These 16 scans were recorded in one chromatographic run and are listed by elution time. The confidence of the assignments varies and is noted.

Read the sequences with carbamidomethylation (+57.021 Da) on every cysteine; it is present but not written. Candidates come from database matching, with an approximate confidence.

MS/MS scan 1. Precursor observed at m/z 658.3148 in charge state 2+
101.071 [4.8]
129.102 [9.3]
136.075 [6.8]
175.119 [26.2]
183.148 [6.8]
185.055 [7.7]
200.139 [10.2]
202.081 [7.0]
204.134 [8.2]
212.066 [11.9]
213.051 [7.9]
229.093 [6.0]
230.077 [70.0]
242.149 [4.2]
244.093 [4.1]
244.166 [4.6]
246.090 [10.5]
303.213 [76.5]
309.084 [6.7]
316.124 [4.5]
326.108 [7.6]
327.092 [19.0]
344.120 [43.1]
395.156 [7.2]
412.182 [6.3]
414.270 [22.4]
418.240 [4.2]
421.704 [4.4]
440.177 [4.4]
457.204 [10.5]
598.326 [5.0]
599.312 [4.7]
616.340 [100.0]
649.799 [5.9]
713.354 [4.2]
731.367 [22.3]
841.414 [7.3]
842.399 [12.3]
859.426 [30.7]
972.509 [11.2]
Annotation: y1 +R at 175.119 | y2 +K at 303.213 | y3 +D at 418.240 | y5 +PT at 616.340 | y6 +D at 731.367 | y7 +Q at 859.426 | y8 +L at 972.509 | b2 +DN at 230.077 | b3 +N at 344.120 | b4 +L at 457.204 | y5-H2O at 598.326 | y5-NH3 at 599.312 | y6-H2O at 713.354 | y7-H2O at 841.414 | y7-NH3 at 842.399 | y7-NH3^2 at 421.704 | b2-H2O at 212.066 | b2-NH3 at 213.051 | b3-H2O at 326.108 | b3-NH3 at 327.092 | b4-NH3 at 440.177 | a2 at 202.081 | a3 at 316.124 | p-NH3^2 at 649.799 | internal NN at 229.093 | internal LQ at 242.149 | internal QD at 244.093 | imm(Q) at 101.071
Call: DNNLQDPTDKR (near certain, 99%)
Bond coverage: 8 of 10; Observed mass: 1314.615 Da

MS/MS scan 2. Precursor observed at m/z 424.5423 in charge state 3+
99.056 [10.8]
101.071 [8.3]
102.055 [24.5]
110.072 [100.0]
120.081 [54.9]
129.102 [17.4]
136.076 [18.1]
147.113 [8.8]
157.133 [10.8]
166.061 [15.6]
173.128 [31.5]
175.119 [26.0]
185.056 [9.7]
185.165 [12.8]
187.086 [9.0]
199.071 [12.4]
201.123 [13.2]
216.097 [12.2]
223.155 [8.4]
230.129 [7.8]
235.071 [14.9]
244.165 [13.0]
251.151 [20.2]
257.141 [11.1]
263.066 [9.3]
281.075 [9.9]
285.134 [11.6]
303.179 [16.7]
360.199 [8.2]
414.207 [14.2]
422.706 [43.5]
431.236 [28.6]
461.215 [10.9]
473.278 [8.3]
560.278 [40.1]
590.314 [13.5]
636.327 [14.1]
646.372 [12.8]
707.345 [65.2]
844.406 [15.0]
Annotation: y1 +R at 175.119 | y2 +Q at 303.179 | y3 +Q at 431.236 | y4 +E at 560.278 | y5 +F at 707.345 | y6 +H at 844.406 | y6^2 at 422.706 | y3-NH3 at 414.207 | a2 at 216.097 | internal IH-CO at 223.155 | internal IH at 251.151 | internal HF-CO at 257.141 | internal HF at 285.134 | imm(Q) at 101.071 | imm(E) at 102.055 | imm(H) at 110.072 | imm(F) at 120.081
Call: NEAIHFEQQR (near certain, 99%)
Bond coverage: 6 of 9; Observed mass: 1270.605 Da

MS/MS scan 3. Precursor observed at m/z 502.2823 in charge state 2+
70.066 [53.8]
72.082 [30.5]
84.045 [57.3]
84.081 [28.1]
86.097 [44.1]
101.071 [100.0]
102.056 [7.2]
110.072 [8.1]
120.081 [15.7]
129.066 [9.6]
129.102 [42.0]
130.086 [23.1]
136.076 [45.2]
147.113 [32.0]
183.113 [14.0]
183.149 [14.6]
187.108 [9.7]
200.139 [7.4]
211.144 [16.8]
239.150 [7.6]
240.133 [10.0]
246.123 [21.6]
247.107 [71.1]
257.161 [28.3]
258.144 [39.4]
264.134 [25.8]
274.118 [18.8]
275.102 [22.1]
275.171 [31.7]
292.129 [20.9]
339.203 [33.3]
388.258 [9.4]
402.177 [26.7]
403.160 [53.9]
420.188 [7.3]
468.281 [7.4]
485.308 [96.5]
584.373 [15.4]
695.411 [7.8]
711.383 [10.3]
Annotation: y1 +K at 147.113 | y2 +Q at 275.171 | y3 +L at 388.258 | y4 +P at 485.308 | y5 +V at 584.373 | b2 +QY at 292.129 | b3 +Q at 420.188 | y1-H2O at 129.102 | y1-NH3 at 130.086 | y2-H2O at 257.161 | y2-NH3 at 258.144 | y4-NH3 at 468.281 | y6-NH3 at 695.411 | b2-H2O at 274.118 | b2-NH3 at 275.102 | b3-H2O at 402.177 | b3-NH3 at 403.160 | b6-H2O at 711.383 | a1 at 101.071 | a2 at 264.134 | internal PL-CO at 183.149 | internal PL at 211.144 | internal PLQ at 339.203 | imm(P) at 70.066 | imm(V) at 72.082 | imm(Q-NH3) at 84.045 | imm(K-NH3) at 84.081 | imm(L/I) at 86.097 | imm(Y) at 136.076
Call: QYQVPLQK (near certain, 99%)
Bond coverage: 6 of 7; Observed mass: 1002.550 Da

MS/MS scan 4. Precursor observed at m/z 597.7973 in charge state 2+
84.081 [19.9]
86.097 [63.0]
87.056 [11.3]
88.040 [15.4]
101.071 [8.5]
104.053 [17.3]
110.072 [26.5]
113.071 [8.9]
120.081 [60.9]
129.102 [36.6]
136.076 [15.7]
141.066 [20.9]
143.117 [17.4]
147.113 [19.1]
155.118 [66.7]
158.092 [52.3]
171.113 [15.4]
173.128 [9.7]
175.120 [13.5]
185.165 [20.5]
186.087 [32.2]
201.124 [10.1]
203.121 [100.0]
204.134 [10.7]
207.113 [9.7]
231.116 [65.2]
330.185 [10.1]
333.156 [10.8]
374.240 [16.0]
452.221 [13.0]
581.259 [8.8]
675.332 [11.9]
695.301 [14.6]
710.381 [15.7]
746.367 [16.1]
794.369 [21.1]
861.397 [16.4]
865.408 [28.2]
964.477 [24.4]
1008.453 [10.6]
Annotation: y1 +K at 147.113 | y4 +SSM at 452.221 | y5 +E at 581.259 | y6 +N at 695.301 | y7 +V at 794.369 | y8 +A at 865.408 | y9 +V at 964.477 | b2 +VM at 231.116 | b3 +V at 330.185 | y1-H2O at 129.102 | a2 at 203.121 | imm(K-NH3) at 84.081 | imm(N) at 87.056 | imm(M) at 104.053
Call: VMVAVNESSMK (near certain, 99%)
Bond coverage: 7 of 10; Source protein: UspA domain-containing protein (LOC100305494, C6SVB6); Observed mass: 1193.580 Da

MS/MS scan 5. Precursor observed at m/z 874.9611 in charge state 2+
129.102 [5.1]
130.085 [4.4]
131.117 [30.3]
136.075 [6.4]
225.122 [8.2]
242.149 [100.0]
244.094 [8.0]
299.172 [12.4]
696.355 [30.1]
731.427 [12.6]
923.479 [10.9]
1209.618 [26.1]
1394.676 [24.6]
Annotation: y6 at 696.355 | y8 +QV at 923.479 | y12 at 1209.618 | y14 +GQ at 1394.676 | b2 +IQ at 242.149 | y1-H2O at 129.102 | y1-NH3 at 130.085 | y7-CH4SO at 731.427 | b2-NH3 at 225.122 | internal QLG at 299.172
Call: IQLGQGSAAQVTSTM(ox)LK (very likely, 90%)
Bond coverage: 5 of 16; Observed mass: 1747.908 Da

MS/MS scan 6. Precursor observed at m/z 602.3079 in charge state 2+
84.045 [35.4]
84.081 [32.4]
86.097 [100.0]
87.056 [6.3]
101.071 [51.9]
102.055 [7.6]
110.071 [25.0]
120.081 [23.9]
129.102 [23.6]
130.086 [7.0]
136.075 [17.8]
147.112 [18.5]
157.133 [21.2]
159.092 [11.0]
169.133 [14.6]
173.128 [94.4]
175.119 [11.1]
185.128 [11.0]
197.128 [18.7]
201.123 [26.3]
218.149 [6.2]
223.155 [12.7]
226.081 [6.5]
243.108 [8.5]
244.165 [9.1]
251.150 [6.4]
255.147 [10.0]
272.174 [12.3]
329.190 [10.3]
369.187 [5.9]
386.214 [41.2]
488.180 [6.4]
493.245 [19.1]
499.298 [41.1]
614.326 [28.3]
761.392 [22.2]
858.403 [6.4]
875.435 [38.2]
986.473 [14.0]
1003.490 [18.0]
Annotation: y1 +R at 175.119 | y2 +P at 272.174 | y3 +G at 329.190 | y4 +G at 386.214 | y5 +I at 499.298 | y6 +D at 614.326 | y7 +F at 761.392 | y9 +QN at 1003.490 | b2 +SL at 201.123 | y2-NH3 at 255.147 | y4-NH3 at 369.187 | y9-NH3 at 986.473 | y9-H2O^2 at 493.245 | b8-NH3 at 858.403 | a2 at 173.128 | internal QN at 243.108 | imm(Q-NH3) at 84.045 | imm(L/I) at 86.097 | imm(N) at 87.056 | imm(Q) at 101.071 | imm(F) at 120.081
Call: SLQNFDIGGPR (near certain, 99%)
Bond coverage: 8 of 10; Observed mass: 1202.601 Da

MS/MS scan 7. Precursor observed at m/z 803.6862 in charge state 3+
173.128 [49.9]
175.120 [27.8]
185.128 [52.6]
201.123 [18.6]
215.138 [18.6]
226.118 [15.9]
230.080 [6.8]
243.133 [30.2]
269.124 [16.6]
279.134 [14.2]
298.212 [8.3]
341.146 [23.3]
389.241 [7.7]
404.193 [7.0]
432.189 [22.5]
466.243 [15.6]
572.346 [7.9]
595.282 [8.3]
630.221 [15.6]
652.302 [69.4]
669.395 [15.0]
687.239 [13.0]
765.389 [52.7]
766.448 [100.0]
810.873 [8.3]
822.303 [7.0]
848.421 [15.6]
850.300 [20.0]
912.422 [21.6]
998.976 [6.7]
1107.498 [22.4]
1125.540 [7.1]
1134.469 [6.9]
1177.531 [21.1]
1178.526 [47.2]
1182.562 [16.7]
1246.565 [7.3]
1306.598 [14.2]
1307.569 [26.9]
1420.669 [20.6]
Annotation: y1 +R at 175.120 | y3 +QY at 466.243 | y4 +E at 595.282 | y5 +G at 652.302 | y6 +L at 765.389 | y7 +M(ox) at 912.422 | y10 +GNY at 1246.565 | b2 +TV at 201.123 | y7-CH4SO at 848.421 | a2 at 173.128 | internal PQD at 341.146 | internal PQDCE at 630.221 | internal PQDCEG at 687.239
Call: TVPQDCEGYIGNYM(ox)LGEQYR (very likely, 90%)
Bond coverage: 8 of 19; Observed mass: 2408.037 Da

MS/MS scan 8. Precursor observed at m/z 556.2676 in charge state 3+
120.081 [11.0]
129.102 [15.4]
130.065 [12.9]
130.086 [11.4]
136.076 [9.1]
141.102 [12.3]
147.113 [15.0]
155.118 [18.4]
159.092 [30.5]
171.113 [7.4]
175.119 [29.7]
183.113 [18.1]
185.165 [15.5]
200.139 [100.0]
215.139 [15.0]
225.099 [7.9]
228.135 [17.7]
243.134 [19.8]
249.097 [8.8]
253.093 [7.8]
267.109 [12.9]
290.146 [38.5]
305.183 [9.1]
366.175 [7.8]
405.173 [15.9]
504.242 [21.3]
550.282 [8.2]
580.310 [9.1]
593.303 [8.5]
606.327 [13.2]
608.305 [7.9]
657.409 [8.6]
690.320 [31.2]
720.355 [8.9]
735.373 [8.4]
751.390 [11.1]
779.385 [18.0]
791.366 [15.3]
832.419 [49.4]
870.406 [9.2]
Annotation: y1 +R at 175.119 | y2 +D at 290.146 | y3 +D at 405.173 | y4 +V at 504.242 | y5 +W at 690.320 | y6 +T at 791.366 | b6 at 593.303 | b7 +W at 779.385 | y7-H2O at 870.406 | a2 at 185.165 | a7 at 751.390 | internal VEH at 366.175 | imm(W) at 159.092
Call: IVEHGGWPTWVDDR (very likely, 90%)
Bond coverage: 8 of 13; Source protein: Dipeptidylpeptidase IV N-terminal domain-containing protein (LOC100791865, I1KAD3); Observed mass: 1665.781 Da
Likely also present: NILEIDHPEGPFGTK, charge 3, m/z 556.29; its peaks: y1 at 147.113 | b2 at 228.135 | y3 at 305.183 | y6 at 606.327 | y7 at 735.373 | y8 at 832.419

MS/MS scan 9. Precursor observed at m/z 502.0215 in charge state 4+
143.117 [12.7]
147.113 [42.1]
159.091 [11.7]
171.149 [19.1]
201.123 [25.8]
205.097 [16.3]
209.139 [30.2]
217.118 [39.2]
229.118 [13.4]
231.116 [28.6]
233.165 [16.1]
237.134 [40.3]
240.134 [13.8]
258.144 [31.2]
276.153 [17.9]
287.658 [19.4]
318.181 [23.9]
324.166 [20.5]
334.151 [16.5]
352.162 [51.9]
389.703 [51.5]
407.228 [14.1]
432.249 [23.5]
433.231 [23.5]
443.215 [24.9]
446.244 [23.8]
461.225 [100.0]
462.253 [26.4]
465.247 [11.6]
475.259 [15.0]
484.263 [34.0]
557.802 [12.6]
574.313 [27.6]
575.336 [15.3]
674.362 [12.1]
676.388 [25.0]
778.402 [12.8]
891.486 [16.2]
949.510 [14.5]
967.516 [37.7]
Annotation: y1 +K at 147.113 | y2 +E at 276.153 | y4 +SV at 462.253 | y5 +I at 575.336 | y6 +T at 676.388 | y7^2 +H at 407.228 | y9 +PG at 967.516 | y9^2 at 484.263 | y10^2 +F at 557.802 | b2 +HV at 237.134 | b3 +S at 324.166 | b4 +H at 461.225 | b4^2 at 231.116 | b5 +L at 574.313 | b5^2 at 287.658 | b7 +FG at 778.402 | b7^2 at 389.703 | b8 +L at 891.486 | b8^2 at 446.244 | y2-H2O at 258.144 | y9-H2O at 949.510 | y9-H2O^2 at 475.259 | b4-H2O at 443.215 | a2 at 209.139 | a4 at 433.231 | internal IS at 201.123 | internal FG at 205.097 | internal VE at 229.118 | internal LFG at 318.181 | internal FGLF at 465.247
Call: HVSHLFGLFPGHTISVEK (near certain, 99%)
Bond coverage: 13 of 17; Source protein: Uncharacterized protein (LOC100817294, I1LEI1); Observed mass: 2004.057 Da

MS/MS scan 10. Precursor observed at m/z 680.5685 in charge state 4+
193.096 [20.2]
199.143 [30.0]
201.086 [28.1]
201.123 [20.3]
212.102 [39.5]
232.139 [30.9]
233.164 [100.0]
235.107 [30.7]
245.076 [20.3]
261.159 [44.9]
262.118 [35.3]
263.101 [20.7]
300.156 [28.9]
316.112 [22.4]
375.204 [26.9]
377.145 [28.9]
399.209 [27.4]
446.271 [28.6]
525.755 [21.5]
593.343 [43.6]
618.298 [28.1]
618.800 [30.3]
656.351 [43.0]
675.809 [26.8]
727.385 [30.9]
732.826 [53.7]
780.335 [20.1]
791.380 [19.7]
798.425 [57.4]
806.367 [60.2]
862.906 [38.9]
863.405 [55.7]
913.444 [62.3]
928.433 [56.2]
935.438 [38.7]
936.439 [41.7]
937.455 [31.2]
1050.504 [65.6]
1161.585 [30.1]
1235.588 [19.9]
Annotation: y3 +HSR at 399.209 | y6 +SGL at 656.351 | y7 +A at 727.385 | y8 +A at 798.425 | y9 +D at 913.444 | y10 +H at 1050.504 | y10^2 at 525.755 | y12 +GQ at 1235.588 | y12^2 at 618.298 | y13^2 +D at 675.809 | y14^2 +N at 732.826 | y15^2 +F at 806.367 | y16^2 +L at 862.906 | y17^2 +F at 936.439 | b3-H2O at 212.102 | internal AE at 201.086 | internal LF-CO at 233.164 | internal DF-CO at 235.107 | internal ED at 245.076 | internal LF at 261.159 | internal FN at 262.118 | internal DF at 263.101 | internal AED at 316.112 | internal FNL at 375.204 | internal DFN at 377.145 | y12^2 iso1 at 618.800 | y16^2 iso1 at 863.405
Call: ASAEDFNLFLFNDGQHDAASGLHSR (near certain, 99%)
Bond coverage: 12 of 24; Source protein: Alpha-1,4 glucan phosphorylase (LOC100807501, I1N030); Observed mass: 2718.245 Da

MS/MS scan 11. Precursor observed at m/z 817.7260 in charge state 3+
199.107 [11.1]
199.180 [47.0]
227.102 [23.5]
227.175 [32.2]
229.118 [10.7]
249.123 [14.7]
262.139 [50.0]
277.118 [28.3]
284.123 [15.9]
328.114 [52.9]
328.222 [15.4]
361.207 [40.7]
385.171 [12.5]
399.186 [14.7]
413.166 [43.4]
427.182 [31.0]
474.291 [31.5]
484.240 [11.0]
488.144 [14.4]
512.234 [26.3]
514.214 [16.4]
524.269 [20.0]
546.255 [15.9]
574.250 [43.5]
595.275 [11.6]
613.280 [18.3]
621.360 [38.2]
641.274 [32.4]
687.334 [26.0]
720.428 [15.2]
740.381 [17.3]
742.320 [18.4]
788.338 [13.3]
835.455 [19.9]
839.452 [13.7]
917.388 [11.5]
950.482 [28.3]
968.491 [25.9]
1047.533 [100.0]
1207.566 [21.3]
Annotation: y2 +DK at 262.139 | y3 +V at 361.207 | y4 +I at 474.291 | y5 +F at 621.360 | y6 +V at 720.428 | y7 +D at 835.455 | y8 +D at 950.482 | y9 +P at 1047.533 | y9^2 at 524.269 | y10 +C at 1207.566 | b2 +LI at 227.175 | b3 +T at 328.222 | b7 at 740.381 | b8 +V at 839.452 | b9 +E at 968.491 | y10-H2O^2 at 595.275 | a2 at 199.180 | internal TP at 199.107 | internal PE at 227.102 | internal EV at 229.118 | internal EF-CO at 249.123 | internal EF at 277.118 | internal PEG at 284.123 | internal PDD at 328.114 | internal TPEG at 385.171 | internal PEGE at 413.166 | internal PDDV at 427.182 | internal CPDD at 488.144 | internal PEGEV at 512.234 | internal PDDVF at 574.250 | internal PEGEVE at 641.274 | internal PDDVFI at 687.334
Call: LITPEGEVEFECPDDVFIVDK (near certain, 99%)
Bond coverage: 14 of 20; Observed mass: 2450.156 Da

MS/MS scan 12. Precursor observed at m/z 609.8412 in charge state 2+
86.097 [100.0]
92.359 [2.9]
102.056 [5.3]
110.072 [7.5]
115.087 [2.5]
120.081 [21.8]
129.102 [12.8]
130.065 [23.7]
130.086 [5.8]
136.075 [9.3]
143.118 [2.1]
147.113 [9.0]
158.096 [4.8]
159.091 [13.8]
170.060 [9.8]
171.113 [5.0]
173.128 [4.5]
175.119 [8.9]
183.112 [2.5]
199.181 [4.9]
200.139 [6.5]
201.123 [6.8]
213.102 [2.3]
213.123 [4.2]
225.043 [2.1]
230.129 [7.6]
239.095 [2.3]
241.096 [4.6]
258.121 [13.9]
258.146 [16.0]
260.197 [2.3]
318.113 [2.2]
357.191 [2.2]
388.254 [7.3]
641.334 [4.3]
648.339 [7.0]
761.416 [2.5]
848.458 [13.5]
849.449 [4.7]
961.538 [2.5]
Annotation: y1 +K at 147.113 | y4 +GLA at 388.254 | y6 +ME at 648.339 | y7 +I at 761.416 | y8 +S at 848.458 | y9 +L at 961.538 | b3 +SGL at 258.146 | y1-H2O at 129.102 | y1-NH3 at 130.086 | y2-H2O at 200.139 | y2-NH3 at 201.123 | internal GL-CO at 143.118 | internal GL at 171.113 | internal MEG at 318.113 | imm(L/I) at 86.097 | imm(E) at 102.056
Call: SGLLSIMEGLAK (near certain, 99%)
Bond coverage: 6 of 11; Source protein: Protein LUTEIN DEFICIENT 5, chloroplastic (CYP97C10, I1N3W7); Observed mass: 1217.668 Da

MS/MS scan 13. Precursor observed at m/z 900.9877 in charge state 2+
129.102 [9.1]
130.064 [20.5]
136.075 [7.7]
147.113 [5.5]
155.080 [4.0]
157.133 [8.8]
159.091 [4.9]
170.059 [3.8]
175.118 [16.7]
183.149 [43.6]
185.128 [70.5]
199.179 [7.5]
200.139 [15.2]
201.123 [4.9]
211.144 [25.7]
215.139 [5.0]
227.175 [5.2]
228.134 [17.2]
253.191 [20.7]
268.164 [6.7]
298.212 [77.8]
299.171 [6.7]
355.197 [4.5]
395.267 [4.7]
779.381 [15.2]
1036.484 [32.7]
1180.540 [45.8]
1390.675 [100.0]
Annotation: y1 +R at 175.118 | y8 at 1036.484 | y10 +GS at 1180.540 | y12 +PI at 1390.675 | b2 +LA at 185.128 | b3 +L at 298.212 | a2 at 157.133 | internal LP-CO at 183.149 | internal LL-CO at 199.179 | internal LP at 211.144 | internal LL at 227.175 | internal PIG at 268.164 | internal PIGS at 355.197 | internal ALLP at 395.267 | imm(Y) at 136.075
Call: LALLPIGSPSGFFYYR (very likely, 90%)
Bond coverage: 6 of 15; Observed mass: 1799.961 Da

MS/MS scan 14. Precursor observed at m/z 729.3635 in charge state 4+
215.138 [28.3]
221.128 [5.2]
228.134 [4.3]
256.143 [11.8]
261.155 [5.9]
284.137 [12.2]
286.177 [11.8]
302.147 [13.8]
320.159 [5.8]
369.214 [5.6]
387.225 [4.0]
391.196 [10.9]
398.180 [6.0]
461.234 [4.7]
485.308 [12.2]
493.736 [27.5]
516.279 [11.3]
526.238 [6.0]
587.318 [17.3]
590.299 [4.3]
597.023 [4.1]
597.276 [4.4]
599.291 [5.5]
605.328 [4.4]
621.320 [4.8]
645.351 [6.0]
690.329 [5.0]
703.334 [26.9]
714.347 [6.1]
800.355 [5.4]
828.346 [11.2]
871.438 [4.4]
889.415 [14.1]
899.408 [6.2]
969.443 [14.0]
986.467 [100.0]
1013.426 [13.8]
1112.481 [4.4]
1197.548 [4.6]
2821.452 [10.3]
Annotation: y2 +NK at 261.155 | y4 +AE at 461.234 | y6 +NQ at 703.334 | y7 +W at 889.415 | y8 +P at 986.467 | y8^2 at 493.736 | b2 +TL at 215.138 | b3 +A at 286.177 | b4 +T at 387.225 | b6 +FA at 605.328 | y8-NH3 at 969.443 | b4-H2O at 369.214 | b5-H2O at 516.279 | b6-H2O at 587.318 | internal IN at 228.134 | internal PW-CO at 256.143 | internal PW at 284.137 | internal ATF-H2O at 302.147 | internal ATF at 320.159 | internal ATFA at 391.196 | internal PWN at 398.180 | internal PWNQ at 526.238 | internal PWNQA at 597.276
Call: TLATFAINAVCTHLGCVVPWNQAENK (very likely, 90%)
Bond coverage: 9 of 25; Observed mass: 2913.425 Da

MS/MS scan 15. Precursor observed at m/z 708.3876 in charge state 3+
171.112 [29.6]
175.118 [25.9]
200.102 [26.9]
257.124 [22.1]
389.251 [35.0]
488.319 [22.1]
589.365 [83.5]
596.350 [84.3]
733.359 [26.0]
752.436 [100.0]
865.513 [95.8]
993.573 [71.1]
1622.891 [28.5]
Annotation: y1 +R at 175.118 | y3 +LT at 389.251 | y4 +V at 488.319 | y5 +T at 589.365 | y6 +Y at 752.436 | y7 +L at 865.513 | y8 +Q at 993.573 | b2 +VA at 171.112 | b8 at 733.359 | internal AQ at 200.102 | internal QQ at 257.124
Call: VAYGDGIGVVAQQLYTVLTR (very likely, 90%)
Bond coverage: 9 of 19; Source protein: Branched-chain-amino-acid aminotransferase (LOC100798328, C6T8V8); Observed mass: 2122.141 Da

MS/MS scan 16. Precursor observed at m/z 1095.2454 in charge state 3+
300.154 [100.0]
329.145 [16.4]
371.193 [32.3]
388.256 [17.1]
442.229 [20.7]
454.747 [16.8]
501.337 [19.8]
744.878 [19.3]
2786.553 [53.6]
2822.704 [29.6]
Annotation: y4 at 388.256 | y5 +I at 501.337 | b3 +DAL at 300.154 | b4 +A at 371.193 | b5 +A at 442.229 | internal AGAE at 329.145
Call: DALAAGAEISALEGVVEHGLFLNM(ox)ATSVIIAGK (toss-up, 60%)
Observed mass: 3282.714 Da

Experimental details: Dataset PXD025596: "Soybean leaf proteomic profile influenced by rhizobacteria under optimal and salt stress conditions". The biological source of the sample is Glycine max. Conditions of this sample: material: leaf; setting: growth chamber, vermiculite; time: 28 days after planting. Proteolysis was carried out with trypsin. MS used: Q Exactive HF.